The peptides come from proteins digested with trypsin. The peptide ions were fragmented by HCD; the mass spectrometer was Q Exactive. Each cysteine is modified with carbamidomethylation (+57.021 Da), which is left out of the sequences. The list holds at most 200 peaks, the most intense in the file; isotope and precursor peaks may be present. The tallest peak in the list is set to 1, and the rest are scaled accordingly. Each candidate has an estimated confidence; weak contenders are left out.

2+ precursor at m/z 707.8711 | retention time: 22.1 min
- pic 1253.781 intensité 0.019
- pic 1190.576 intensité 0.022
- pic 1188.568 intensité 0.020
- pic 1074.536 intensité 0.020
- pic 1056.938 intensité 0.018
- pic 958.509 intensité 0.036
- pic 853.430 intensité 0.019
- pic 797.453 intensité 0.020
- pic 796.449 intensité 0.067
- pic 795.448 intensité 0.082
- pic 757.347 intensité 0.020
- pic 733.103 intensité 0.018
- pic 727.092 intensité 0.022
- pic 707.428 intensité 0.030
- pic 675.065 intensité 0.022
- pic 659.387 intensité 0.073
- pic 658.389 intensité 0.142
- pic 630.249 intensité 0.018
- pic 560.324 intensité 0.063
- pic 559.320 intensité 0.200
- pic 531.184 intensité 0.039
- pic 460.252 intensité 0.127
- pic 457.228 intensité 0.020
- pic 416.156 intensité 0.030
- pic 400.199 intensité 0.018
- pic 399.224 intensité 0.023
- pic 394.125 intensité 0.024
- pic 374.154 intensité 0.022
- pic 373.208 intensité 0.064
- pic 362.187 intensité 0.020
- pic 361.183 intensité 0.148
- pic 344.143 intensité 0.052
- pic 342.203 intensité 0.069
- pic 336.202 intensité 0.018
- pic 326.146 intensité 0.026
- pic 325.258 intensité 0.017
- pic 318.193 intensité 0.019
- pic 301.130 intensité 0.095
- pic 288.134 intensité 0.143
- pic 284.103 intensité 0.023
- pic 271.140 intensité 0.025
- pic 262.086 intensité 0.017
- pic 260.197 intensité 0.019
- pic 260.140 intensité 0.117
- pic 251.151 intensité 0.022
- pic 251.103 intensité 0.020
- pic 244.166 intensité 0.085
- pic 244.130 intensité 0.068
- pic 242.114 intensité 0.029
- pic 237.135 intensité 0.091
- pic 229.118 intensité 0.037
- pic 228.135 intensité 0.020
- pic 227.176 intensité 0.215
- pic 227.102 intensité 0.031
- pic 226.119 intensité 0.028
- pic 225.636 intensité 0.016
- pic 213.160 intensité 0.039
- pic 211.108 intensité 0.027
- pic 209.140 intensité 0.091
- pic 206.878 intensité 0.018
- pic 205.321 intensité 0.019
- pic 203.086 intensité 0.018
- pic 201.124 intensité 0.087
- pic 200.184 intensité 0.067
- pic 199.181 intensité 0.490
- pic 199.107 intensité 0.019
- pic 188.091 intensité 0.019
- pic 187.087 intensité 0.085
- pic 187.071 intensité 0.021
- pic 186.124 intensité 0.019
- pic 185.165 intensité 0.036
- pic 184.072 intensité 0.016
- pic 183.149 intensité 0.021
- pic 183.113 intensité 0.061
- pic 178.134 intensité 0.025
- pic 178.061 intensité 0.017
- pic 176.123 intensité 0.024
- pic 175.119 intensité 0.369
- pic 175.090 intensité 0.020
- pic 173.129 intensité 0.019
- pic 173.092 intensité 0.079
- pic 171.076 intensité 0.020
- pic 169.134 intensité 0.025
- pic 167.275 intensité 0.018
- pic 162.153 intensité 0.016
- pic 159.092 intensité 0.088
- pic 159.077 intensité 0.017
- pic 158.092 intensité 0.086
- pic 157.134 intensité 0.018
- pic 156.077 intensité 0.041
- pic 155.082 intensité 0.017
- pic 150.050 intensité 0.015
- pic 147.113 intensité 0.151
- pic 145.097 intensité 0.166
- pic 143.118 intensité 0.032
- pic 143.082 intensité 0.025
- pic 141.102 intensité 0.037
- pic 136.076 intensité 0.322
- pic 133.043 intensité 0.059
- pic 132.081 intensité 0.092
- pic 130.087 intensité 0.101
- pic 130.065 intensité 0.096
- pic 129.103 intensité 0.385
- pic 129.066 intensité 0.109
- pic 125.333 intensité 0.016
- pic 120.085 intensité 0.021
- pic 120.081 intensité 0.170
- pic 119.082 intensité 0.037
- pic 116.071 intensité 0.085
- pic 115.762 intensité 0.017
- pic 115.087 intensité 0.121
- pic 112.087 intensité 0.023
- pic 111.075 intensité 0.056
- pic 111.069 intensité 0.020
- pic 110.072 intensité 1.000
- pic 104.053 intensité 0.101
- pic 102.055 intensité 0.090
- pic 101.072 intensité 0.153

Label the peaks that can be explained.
[(175.12, "y1 +R"), (361.18, "y3 +GE"), (460.25, "y4 +V"), (559.32, "y5 +V"), (658.39, "y6 +V"), (795.45, "y7 +H"), (958.51, "y8 +Y"), (1188.57, "y10 +DD"), (227.18, "b2 +LL"), (342.20, "b3 +D"), (457.23, "b4 +D"), (757.35, "b6 +YH"), (158.09, "y1-NH3"), (199.18, "a2"), (159.08, "int(GE-CO)"), (187.07, "int(GE)"), (201.12, "int(LD-CO)"), (209.14, "int(HV-CO)"), (229.12, "int(LD)"), (237.14, "int(HV)"), (301.13, "int(YH)"), (336.20, "int(HVV)"), (344.14, "int(LDD)"), (394.13, "int(DDY)"), (400.20, "int(YHV)"), (416.16, "int(DYH)"), (531.18, "int(DDYH)"), (102.06, "immonium E"), (110.07, "immonium H"), (112.09, "immonium R-NH3"), (136.08, "immonium Y"), (111.08, "immonium H isotope"), (176.12, "y1 isotope"), (200.18, "a2 isotope"), (362.19, "y3 isotope"), (560.32, "y5 isotope"), (659.39, "y6 isotope"), (796.45, "y7 isotope"), (797.45, "y7 2nd isotope")]

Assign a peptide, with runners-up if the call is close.
LLDDYHVVVGER
Conf.: near certain

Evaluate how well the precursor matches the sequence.
The theoretical value, m/z 707.8699, yields a relative error of +1.7 ppm.

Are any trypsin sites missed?
Count: 0.